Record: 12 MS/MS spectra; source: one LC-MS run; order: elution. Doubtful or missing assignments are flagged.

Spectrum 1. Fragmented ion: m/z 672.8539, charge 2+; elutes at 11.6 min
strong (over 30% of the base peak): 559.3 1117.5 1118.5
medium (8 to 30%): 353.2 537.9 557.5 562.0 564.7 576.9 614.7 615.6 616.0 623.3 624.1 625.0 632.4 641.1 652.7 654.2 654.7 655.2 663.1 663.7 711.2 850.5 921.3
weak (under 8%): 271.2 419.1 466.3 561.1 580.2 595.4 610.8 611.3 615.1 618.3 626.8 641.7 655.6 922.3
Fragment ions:
- 850.5: y7
- 921.3: y8 +A
- 1117.5: y10 +PV
- 559.3: y10^2
- 623.3: y11^2 +K
- 711.2: b7
- 663.7: p-H2O^2
- 922.3: y8 13C
- 1118.5: y10 13C
Leading candidate: VKPVASEETQEK
Certainty: 90%
Elemental formula: C57H97N15O22; Precursor error: -0.0 ppm; Cleavages seen: 5 of 11

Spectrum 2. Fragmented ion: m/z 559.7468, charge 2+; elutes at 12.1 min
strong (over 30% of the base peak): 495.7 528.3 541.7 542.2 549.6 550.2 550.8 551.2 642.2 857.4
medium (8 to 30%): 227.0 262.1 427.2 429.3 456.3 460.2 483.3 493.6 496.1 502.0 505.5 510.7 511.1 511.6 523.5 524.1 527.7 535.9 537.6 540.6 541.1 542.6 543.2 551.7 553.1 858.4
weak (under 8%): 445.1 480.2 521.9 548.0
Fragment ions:
- 227.0: y2 +AH
- 427.2: y4 +AE
- 642.2: y6 +SQ
- 857.4: y8 +SQ
- 429.3: y8^2
- 262.1: b2 +FN
- 460.2: b4-NH3
- 550.8: p-H2O^2
- 858.4: y8 13C
Leading candidate: FNSQSQAEAH
Certainty: 35%
Other possibilities: something unlisted (65%)

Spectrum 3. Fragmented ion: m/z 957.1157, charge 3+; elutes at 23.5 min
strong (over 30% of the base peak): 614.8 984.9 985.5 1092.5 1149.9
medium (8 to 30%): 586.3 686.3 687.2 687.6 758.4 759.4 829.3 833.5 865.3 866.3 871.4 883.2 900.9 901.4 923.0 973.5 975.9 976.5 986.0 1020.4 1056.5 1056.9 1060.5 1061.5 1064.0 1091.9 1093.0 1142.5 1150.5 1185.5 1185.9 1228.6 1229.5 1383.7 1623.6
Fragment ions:
- 586.3: y6
- 758.4: y8 +AT
- 829.3: y9 +A
- 973.5: y11 +GS
- 1060.5: y12 +S
- 1228.6: y14 +PA
- 614.8: y14^2
- 900.9: y19^2
- 984.9: y21^2 +PA
- 1020.4: y22^2 +A
- 1064.0: y23^2 +S
- 1149.9: y25^2 +N(deam)G
- 1185.9: y26^2 +A
- 833.5: y27^3 +Q
- 871.4: y28^3 +L
- 686.3: b6
- 901.4: b9 +GSA
- 1383.7: b14
- 1056.9: b22^2
- 1091.9: b23^2 +A
- 1142.5: b24^2 +T
- 975.9: y21-H2O^2
- 865.3: y18^2 or y28-H2O^3
- 1229.5: y14 13C
Leading candidate: EELQAN(deam)GSAPAADKEEPASGSAATPAAAEK
Certainty: 98%
Elemental formula: C118H189N33O50; Precursor error: -0.3 ppm; Cleavages seen: 17 of 29

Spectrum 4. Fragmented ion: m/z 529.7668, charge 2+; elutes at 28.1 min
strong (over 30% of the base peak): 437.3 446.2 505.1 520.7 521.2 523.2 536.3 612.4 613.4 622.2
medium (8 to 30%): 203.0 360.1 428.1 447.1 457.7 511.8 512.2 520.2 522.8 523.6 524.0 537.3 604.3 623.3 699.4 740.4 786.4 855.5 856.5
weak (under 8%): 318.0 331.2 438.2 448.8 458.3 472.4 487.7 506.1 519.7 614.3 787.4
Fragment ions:
- 437.3: y4
- 536.3: y5 +V
- 699.4: y6 +Y
- 786.4: y7 +S
- 457.7: y8^2 +Q
- 360.1: b4
- 523.2: b5 +Y
- 622.2: b6 +V
- 448.8: y8-H2O^2
- 505.1: b5-H2O
- 604.3: b6-H2O
- 520.7: p-H2O^2
- 438.2: y4 13C
- 537.3: y5 13C
- 623.3: b6 13C
- 787.4: y7 13C
Leading candidate: GSQSYVPLAH
Certainty: 99%
Elemental formula: C47H71N13O15; Precursor error: -0.2 ppm; Cleavages seen: 5 of 9

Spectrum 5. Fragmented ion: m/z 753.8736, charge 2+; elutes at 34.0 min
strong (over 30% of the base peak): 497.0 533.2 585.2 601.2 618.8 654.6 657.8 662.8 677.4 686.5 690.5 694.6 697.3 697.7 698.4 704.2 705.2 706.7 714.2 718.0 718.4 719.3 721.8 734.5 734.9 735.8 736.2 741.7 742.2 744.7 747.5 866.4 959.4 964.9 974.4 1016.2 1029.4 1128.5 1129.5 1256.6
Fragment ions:
- 533.2: y5
- 719.3: y7 +DA
- 866.4: y8 +F
- 1029.4: y9 +Y
- 1128.5: y10 +V
- 1256.6: y11 +Q
- 697.3: y12^2 +H
- 974.4: b8
- 744.7: p-H2O^2
Leading candidate: LHQVYFDAPSCVK
Certainty: 99%
Elemental formula: C69H103N17O19S; Precursor error: -0.7 ppm; Cleavages seen: 7 of 12

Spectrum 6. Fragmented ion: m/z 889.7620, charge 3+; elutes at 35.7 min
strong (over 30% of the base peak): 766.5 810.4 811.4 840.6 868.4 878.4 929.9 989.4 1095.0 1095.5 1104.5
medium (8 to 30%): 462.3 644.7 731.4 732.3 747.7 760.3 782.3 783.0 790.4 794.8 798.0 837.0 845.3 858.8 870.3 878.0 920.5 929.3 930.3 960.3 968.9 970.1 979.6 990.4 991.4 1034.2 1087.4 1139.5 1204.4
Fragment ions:
- 462.3: y4
- 731.4: y7 +PTA
- 989.4: y10 +GSN
- 1104.5: y11 +N(deam)
- 644.7: y13^2 +LA
- 929.9: y19^2
- 810.4: b7
- 868.4: b17^2
- 968.9: b19^2 +SN
- 1139.5: b23^2
- 920.5: y19-H2O^2
- 845.3: y8 or y17^2
- 811.4: b7 13C
- 990.4: y10 13C
Leading candidate: LQTQEPLPAGSEQLAN(deam)GSNPTAAEDK
Certainty: 90%
Elemental formula: C111H179N31O45; Precursor error: -1.1 ppm; Cleavages seen: 8 of 25

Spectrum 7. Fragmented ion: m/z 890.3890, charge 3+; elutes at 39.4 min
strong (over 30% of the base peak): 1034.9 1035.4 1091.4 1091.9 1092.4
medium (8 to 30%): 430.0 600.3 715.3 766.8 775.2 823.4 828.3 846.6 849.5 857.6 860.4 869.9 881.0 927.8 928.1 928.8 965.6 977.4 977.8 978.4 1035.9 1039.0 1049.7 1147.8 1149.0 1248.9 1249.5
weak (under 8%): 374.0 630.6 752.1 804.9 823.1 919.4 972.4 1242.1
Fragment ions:
- 978.4: y7
- 927.8: y16^2
- 977.4: y17^2 +V
- 1034.9: y18^2 +D
- 1091.9: y19^2 +I
- 1248.9: y22^2 +SNI
- 374.0: b4
- 600.3: b6 +II
- 715.3: b7 +D
- 972.4: b10 +VSA
Leading candidate: TASNIIDVSAADSQGMEQHEYMDR with an M+1 precursor
Certainty: 55%
Other possibilities: TASNIIDVSAADSQ(deam)GMEQHEYMDR (25%); TASNIIDVSAADSQGMEQ(deam)HEYMDR (5%); something unlisted (15%)

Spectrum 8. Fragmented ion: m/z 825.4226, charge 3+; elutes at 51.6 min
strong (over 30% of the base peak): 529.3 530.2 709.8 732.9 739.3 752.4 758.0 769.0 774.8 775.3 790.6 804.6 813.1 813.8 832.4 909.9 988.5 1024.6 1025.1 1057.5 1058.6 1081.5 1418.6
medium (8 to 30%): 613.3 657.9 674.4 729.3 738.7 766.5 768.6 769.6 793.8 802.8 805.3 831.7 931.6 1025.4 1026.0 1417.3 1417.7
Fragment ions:
- 775.3: y8
- 832.4: y9 +G
- 1057.5: y12 +PGA
- 529.3: y12^2
- 802.8: y18^2
- 931.6: y21^2 +SGL
- 988.5: y22^2 +I
- 613.3: b6
- 1417.7: b15
- 709.8: b15^2
- 758.0: b16^2 +P
- 813.1: b18-H2O^2
- 729.3: a8
- 1058.6: y12 13C
Leading candidate: VCSPIISGLYQGAGAPGAGGFGAQAPK
Certainty: 60%
Other possibilities: something unlisted (40%)

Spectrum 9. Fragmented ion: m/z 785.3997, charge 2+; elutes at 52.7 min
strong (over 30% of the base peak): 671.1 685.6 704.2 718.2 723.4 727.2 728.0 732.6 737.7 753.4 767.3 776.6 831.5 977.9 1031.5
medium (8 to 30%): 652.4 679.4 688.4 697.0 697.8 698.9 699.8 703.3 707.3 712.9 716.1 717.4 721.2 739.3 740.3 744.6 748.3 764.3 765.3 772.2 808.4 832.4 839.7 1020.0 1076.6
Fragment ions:
- 732.6: y6
- 831.5: y7 +V
- 1031.5: y9 +SL
- 704.2: y12^2 +FDL
- 739.3: b6
- 776.6: p-H2O^2
- 832.4: y7 13C
Leading candidate: YFDLSLVNSNLER
Certainty: 45%
Other possibilities: something unlisted (55%)

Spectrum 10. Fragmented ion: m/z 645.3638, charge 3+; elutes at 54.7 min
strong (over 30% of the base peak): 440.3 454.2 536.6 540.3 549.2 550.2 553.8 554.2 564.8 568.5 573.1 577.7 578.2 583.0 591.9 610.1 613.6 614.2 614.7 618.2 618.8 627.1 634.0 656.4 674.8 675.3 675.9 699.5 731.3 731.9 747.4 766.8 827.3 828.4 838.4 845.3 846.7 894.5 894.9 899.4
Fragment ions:
- 656.4: y6
- 899.4: y9 +AGN(deam)
- 699.5: y15^2
- 440.3: b4
- 553.8: b12^2
Leading candidate: INVLPLGSGAIAGN(deam)PLGVDR
Certainty: 50%
Other possibilities: something unlisted (50%)

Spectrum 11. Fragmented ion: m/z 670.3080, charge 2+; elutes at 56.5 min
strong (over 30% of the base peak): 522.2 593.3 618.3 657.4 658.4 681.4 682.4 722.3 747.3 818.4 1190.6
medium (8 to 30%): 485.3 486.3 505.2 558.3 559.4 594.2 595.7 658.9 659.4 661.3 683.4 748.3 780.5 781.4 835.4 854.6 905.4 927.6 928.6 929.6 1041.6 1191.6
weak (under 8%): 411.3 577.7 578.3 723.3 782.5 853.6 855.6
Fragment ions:
- 522.2: y5
- 593.3: y6 +A
- 722.3: y7 +E
- 835.4: y8 +L
- 505.2: b4
- 618.3: b5 +L
- 747.3: b6 +E
- 818.4: b7 +A
- 905.4: b8 +S
- 1190.6: b11 +DGI
- 661.3: p-H2O^2
- 594.2: y6 13C
- 723.3: y7 13C
- 748.3: b6 13C
- 1191.6: b11 13C
Leading candidate: FDEILEASDGIM
Certainty: 99%
Elemental formula: C58H90N12O22S; Precursor error: +0.1 ppm; Cleavages seen: 6 of 11

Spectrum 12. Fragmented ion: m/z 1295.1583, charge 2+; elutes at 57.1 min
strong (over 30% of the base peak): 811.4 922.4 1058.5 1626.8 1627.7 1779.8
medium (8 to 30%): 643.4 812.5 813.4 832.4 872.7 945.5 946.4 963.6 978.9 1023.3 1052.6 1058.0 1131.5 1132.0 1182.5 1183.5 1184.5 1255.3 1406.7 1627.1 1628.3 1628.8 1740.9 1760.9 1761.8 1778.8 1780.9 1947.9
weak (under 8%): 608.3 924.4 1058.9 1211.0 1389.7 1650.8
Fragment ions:
- 643.4: y6
- 811.4: y8 +PA
- 1052.6: y10 +LQ
- 1183.5: y11 +M
- 1626.8: y15
- 1058.5: y19^2
- 1132.0: y20^2 +F
- 1182.5: y21^2 +T
- 963.6: b8
- 1406.7: b12
- 1650.8: b14 +ML
- 1778.8: b15 +Q
- 922.4: y9-NH3
- 832.4: b7-H2O
- 945.5: b8-H2O
- 946.4: b8-NH3
- 1389.7: b12-NH3
- 1760.9: b15-H2O
- 1761.8: b15-NH3
- 812.5: y8 13C
Leading candidate: LLTFPDYLPC(cam)SVMLQPAPQDVGK
Certainty: 90%
Elemental formula: C118H185N27O34S2; Precursor error: +0.1 ppm; Cleavages seen: 9 of 22

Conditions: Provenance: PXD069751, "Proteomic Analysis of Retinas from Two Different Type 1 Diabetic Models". The origin of the sample is Mus musculus. The sample: material: retina. Enzymatic digestion was performed using trypsin. Fragment spectra were generated by CID and measured on Orbitrap Eclipse. Fragment tolerance: 0.5 m/z.